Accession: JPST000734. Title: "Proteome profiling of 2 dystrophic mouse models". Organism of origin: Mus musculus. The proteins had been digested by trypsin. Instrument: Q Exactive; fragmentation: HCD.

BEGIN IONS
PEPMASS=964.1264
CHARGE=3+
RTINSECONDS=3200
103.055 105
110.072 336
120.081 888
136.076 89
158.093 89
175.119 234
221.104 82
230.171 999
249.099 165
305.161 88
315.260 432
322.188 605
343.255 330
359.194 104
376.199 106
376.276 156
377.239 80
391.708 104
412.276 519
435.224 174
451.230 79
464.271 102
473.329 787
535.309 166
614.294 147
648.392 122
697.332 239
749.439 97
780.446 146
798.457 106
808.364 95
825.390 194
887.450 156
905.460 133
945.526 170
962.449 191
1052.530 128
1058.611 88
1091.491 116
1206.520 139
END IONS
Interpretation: [TMT6plex]-LC[Carbamidomethyl]P[Oxidation]TTSFLVENLDEHQM[Oxidation]YEFR
Match probability: 35%
Alternative assignments: none close
Peaks accounted for: 175.119 y1 | 322.188 y2 | 451.230 y3 | 614.294 y4 | 343.255 b1 | 905.460 b6 | 1052.530 b7 | 158.093 y1-NH3 | 305.161 y2-NH3 | 697.332 y5-CH4SO | 825.390 y6-CH4SO | 962.449 y7-CH4SO | 1091.491 y8-CH4SO | 1206.520 y9-CH4SO | 887.450 b6-H2O | 315.260 a1 | 110.072 imm(H) | 120.081 imm(F) | 136.076 imm(Y) | 230.171 whole tag